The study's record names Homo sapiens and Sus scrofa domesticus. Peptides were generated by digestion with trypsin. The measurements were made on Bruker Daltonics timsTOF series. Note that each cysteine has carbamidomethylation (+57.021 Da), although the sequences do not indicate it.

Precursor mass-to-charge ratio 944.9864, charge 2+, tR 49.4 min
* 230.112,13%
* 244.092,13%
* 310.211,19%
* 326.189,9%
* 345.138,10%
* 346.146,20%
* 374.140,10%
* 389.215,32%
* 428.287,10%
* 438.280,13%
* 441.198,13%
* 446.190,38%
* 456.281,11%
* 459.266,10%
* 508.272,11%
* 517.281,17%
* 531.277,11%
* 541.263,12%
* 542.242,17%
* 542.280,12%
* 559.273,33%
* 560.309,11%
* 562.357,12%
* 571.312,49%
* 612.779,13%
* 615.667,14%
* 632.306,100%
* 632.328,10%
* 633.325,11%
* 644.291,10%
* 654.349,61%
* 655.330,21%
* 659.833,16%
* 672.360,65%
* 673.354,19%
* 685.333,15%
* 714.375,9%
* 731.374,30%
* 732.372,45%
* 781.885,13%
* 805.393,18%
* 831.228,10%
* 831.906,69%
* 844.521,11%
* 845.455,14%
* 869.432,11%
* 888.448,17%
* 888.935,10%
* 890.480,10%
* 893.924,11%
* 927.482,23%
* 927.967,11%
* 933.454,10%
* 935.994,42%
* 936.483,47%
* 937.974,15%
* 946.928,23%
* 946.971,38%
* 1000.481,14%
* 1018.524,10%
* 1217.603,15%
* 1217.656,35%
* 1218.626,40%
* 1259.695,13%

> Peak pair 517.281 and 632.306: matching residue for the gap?
The two peaks differ by 115.025; this matches aspartate (D), residue mass 115.027.

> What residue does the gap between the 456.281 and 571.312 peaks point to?
A difference of 115.031 is observed; it matches aspartate (D), residue mass 115.027.

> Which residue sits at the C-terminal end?
Lysine, written K.

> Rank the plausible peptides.
ILTQDTPEFLVDQGNAK
Match confidence: high

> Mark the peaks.
ion	m/z
y4	389.215
y5	517.281
y6	632.306
y7	731.374
y11	1217.603
y12++	659.833
y15++	831.906
y16++	888.448
b4	456.281
b5	571.312
b6	672.360
b3-H2O	310.211
b4-H2O	438.280
b6-H2O	654.349
b6-NH3	655.330
a4	428.287
precursor-H2O++	935.994
precursor-NH3++	936.483
int QD	244.092
int TQDT	446.190

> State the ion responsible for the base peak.
Peak m/z 632.306 -> y6: the last 6 residues (DQGNAK), charge 1+.

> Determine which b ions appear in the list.
b4, b5 and b6.